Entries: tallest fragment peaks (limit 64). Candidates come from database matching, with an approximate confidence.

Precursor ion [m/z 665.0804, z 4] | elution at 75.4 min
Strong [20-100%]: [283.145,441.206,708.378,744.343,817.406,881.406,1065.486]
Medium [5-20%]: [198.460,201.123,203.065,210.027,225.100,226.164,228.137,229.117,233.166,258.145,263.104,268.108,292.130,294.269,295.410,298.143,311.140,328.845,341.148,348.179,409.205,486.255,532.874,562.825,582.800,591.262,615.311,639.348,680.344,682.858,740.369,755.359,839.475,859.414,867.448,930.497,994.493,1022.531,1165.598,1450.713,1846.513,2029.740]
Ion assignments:
mz,ion
226.164,y2 +AK[Label:13C(6)15N(2)]
615.311,y5 +QNM[Oxidation]
744.343,y6 +E
881.406,y7 +H
441.206,y7 2+
994.493,y8 +L
582.800,y10 2+ +GL
639.348,y11 2+ +L
682.858,y12 2+ +S
740.369,y13 2+ +D
311.140,b2 +FY
1065.486,b8
680.344,y6-CH4SO
817.406,y7-CH4SO
409.205,y7-CH4SO 2+
708.378,y13-CH4SO 2+
283.145,a2
201.123,SL internal
203.065,DS internal
229.117,ID internal
258.145,SLG internal
263.104,DF internal
292.130,YQ internal
Rank 1: FYQNNK[Label:13C(6)15N(2)]DFIDSLGLLHEQNM[Oxidation]AK[Label:13C(6)15N(2)]
How sure: almost certain
Elemental formula: C105[13C]12H177N27[15N]4O37S
Precursor error: -0.1 ppm
Bonds covered: 11 of 21
From protein: Eukaryotic translation initiation factor 3 subunit M (EIF3M, Q7L2H7)
Residues: 255-276
Measured neutral mass: 2656.292 Da
Order taken from the database: F1-Y2, Q3-F8, G13-L14, Q18-M20, A21-K22

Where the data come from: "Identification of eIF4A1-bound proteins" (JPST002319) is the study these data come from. Derived from Homo sapiens. SILAC labelling (light naive, heavy SBP-eIF4A1); streptavidin pulldown from lysates; pulldowns pooled; LC-MS/MS on Q Exactive. Experimental condition: strain: HEK293; material: cells; extract: streptavidin pulldown; silac mix: light naive cells vs heavy SBP-tagged eIF4A1-expressing cells. Digestion enzyme: trypsin. Spectra from Q Exactive.